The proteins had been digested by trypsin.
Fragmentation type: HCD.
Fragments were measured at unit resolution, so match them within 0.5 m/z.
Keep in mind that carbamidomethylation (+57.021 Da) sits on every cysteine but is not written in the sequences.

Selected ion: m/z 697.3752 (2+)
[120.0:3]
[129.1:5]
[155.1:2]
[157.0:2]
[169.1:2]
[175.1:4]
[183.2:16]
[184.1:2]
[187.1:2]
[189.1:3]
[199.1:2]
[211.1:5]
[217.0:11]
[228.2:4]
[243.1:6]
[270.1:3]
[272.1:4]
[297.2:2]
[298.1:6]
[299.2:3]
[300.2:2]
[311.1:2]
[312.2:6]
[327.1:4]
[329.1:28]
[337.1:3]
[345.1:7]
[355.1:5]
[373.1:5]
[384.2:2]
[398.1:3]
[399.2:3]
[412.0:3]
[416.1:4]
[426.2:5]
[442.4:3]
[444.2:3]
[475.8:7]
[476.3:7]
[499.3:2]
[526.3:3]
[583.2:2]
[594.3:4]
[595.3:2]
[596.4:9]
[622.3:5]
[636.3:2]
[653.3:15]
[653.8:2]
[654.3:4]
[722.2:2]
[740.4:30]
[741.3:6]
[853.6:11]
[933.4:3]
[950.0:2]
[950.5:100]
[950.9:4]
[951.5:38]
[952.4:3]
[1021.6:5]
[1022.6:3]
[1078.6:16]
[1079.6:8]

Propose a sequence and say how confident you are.
TDVGAPISGPGIPGR - 99%

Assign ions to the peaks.
y1: 175.1
y3: 329.1
y4: 442.4
y5: 499.3
y6: 596.4
y7: 653.3
y8: 740.4
y9: 853.6
y10: 950.5
y10^2: 475.8
y11: 1021.6
y12: 1078.6
b2: 217.0
b4: 373.1
b5: 444.2
b8: 741.3
y1-18: 157.0
y3-18: 311.1
y3-17: 312.2
y10-17: 933.4
b2-18: 199.1
b3-18: 298.1
b4-18: 355.1
b5-18: 426.2
a2: 189.1
a4: 345.1
a5: 416.1
y11 13C: 1022.6
y12 13C: 1079.6

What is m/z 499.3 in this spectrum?
The peak at m/z 499.3 is assigned to y5, which represents the last 5 residues (GIPGR), charge 1+.

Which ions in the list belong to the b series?
b2, b4, b5 and b8.

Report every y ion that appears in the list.
y1, y3, y4, y5, y6, y7, y8, y9, y10, y11 and y12.